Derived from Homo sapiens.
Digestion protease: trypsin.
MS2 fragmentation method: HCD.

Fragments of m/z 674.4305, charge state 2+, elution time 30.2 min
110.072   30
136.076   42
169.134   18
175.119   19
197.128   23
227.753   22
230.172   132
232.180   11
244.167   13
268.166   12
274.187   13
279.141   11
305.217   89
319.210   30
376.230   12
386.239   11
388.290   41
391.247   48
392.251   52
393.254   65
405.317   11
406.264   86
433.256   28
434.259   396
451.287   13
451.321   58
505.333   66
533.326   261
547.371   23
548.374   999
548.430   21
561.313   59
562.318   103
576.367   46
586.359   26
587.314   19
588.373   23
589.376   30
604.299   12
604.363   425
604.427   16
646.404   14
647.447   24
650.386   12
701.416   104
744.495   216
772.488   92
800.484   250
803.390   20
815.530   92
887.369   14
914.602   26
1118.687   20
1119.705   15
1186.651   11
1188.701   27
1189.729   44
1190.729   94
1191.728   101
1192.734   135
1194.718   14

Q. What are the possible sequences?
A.
- [TMTpro]-EVAPVPK[TMTpro], firm

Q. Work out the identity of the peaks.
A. 451.321 [y1], 548.374 [y2], 647.447 [y3], 744.495 [y4], 815.530 [y5], 914.602 [y6], 434.259 [b1], 533.326 [b2], 604.363 [b3], 701.416 [b4], 800.484 [b5], 406.264 [a1], 505.333 [a2], 576.367 [a3], 772.488 [a5], 169.134 [int(PV-CO)], 197.128 [int(PV)], 268.166 [int(VAP)], 305.217 [cleaved tag]

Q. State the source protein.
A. Nicotinate-nucleotide pyrophosphorylase [carboxylating] (QPRT, Q15274), residues 289 to 295.

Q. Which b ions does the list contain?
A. b1, b2, b3, b4 and b5.

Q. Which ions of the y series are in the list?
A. y1, y2, y3, y4, y5 and y6.

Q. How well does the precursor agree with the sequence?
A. The error is +3.4 ppm relative to the theoretical m/z of 674.4282.